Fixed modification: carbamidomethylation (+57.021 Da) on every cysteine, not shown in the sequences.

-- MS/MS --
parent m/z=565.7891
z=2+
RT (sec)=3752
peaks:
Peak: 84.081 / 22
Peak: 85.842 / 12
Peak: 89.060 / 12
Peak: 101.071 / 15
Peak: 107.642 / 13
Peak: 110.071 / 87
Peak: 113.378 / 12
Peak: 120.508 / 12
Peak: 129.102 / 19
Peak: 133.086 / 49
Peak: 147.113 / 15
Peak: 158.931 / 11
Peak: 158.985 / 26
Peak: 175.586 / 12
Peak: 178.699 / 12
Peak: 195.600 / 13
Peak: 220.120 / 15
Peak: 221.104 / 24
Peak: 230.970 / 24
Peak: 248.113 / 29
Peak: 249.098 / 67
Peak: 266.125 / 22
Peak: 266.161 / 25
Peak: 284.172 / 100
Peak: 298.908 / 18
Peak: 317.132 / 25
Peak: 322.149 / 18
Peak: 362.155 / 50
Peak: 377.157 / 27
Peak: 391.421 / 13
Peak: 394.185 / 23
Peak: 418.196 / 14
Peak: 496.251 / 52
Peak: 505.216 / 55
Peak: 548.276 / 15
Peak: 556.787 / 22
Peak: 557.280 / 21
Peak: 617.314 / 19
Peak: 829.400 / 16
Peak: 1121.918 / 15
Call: QHQQIPDHK
Estimated probability: 0.98
Close rivals: nothing close
Mods: none | Calculated monoisotopic mass: 1129.5629 Da | Mass error: +0.7 ppm | Source protein: Type IV secretion system apparatus protein Cag3 (cag3, A0ABD7CCC2) | Residues: 54-62 | Species: Helicobacter pylori | Measured neutral mass: 1129.564 Da
Annotation: 84.081: immonium K-NH3; 101.071: a1+; 110.071: immonium H; 129.102: y1-H2O+; 147.113: y1+; 248.113: b2-H2O+; 249.098: b2-NH3+; 266.125: b2+; 266.161: y2-H2O+; 284.172: y2+; 377.157: b3-NH3+; 394.185: b3+; 496.251: y4+; 505.216: b4-NH3+; 556.787: precursor-H2O++; 557.280: precursor-NH3++; 617.314: b5-H2O+; 829.400: b7-H2O+

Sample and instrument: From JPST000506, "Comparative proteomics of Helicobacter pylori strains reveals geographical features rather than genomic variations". Sample conditions: organism: Helicobacter pylori. Digestion protease: trypsin.